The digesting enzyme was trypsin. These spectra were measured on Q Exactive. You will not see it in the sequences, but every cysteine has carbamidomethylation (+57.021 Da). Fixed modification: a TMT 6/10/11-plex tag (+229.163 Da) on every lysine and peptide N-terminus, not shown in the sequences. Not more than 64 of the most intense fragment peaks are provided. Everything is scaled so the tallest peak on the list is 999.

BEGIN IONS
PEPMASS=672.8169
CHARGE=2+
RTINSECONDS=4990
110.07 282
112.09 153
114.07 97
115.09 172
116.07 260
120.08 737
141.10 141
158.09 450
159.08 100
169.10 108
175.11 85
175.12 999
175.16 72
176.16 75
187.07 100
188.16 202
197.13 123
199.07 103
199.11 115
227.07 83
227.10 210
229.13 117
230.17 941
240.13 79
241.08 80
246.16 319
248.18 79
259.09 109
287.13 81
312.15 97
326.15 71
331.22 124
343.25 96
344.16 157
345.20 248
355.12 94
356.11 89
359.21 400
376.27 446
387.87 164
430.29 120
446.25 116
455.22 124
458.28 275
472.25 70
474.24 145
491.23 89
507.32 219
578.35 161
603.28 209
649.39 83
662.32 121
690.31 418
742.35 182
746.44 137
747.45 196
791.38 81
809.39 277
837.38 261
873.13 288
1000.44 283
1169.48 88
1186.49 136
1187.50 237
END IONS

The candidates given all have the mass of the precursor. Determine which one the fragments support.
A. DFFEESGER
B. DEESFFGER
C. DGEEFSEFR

Candidate B: DEESFFGER.

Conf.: very strong
Peak annotations:
imm R-17	112.09
imm F	120.08
y1-17	158.09
y1	175.12
cleaved tag	230.17
y2-17	287.13
y3-17	344.16
b1	345.20
a2	446.25
b2	474.24
y4-17	491.23
b3	603.28
a4	662.32
b4	690.31
y6	742.35
a5	809.39
b5	837.38
y8	1000.44